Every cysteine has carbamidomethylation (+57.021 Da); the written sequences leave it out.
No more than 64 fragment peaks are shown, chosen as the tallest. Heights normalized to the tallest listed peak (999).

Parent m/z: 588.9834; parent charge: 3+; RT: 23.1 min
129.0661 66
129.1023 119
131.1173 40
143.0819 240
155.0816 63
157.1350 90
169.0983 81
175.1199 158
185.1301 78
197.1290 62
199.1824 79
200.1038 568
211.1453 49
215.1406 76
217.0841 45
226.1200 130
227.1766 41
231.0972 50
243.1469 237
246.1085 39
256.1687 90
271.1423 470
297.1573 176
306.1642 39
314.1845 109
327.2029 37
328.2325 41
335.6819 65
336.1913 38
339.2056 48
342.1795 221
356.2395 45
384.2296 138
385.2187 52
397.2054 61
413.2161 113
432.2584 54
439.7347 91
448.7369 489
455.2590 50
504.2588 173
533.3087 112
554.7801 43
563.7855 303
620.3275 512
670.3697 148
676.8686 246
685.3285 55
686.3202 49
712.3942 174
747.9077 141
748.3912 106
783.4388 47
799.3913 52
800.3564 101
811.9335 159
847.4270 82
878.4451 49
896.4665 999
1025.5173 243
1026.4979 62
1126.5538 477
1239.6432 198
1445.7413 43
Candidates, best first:
1. AAGAAAIITEPEHTKER, 0.99
Chemical formula: C75H125N23O26
Monoisotopic mass: 1763.9166 Da
Mass error: +6.7 ppm
Explained intensity: 81%
Cleavages seen: 13 of 16
Protein: Protein RCC2 (Rcc2, Q8BK67)
Protein's organism: Mus musculus
Measured neutral mass: 1763.928 Da
Order taken from the database: P11-E12, K15-E16
Fragment ions:
y7 896.4665
b3 200.1038
y10(2+) 620.3275
y7(2+) 448.7369
y9 1126.5538
b4 271.1423
y9(2+) 563.7855
y11(2+) 676.8686
y8 1025.5173
b2 143.0819
a4 243.1469
b5 342.1795
y10 1239.6432
y12(2+) 712.3942
y8-H2O(2+) 504.2588
y15(2+) 811.9335
y1 175.1199
y5 670.3697
y13(2+) 747.9077
b6 413.2161
y4 533.3087
a5 314.1845
y7-H2O(2+) 439.7347
int. AI-CO 157.1350
int. AAI 256.1687
int. II-CO 199.1824
int. AI 185.1301
int. IT 215.1406
int. AG 129.0661
y5(2+) 335.6819
int. IT-H2O 197.1290
y3 432.2584
int. TE 231.0972
y7-H2O 878.4451
y14(2+) 783.4388
y9-H2O(2+) 554.7801
int. II 227.1766
int. AAAI 327.2029

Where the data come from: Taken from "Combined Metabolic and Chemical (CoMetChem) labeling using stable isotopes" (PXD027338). The sample was obtained from Mus musculus. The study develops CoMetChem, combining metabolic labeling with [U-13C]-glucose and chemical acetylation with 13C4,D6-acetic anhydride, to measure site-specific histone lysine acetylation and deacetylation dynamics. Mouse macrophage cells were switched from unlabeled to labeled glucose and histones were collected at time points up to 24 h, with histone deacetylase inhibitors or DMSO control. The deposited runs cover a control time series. Sample details: strain: RAW 264.7; material: histones from macrophage cell nuclei; extract: acid extraction, chemical acetylation with 13C4,D6-acetic anhydride, tryptic digest; method: nano-LC-MS/MS, Orbitrap, DDA with inclusion list. Digestion was done with trypsin. Fragmentation = HCD.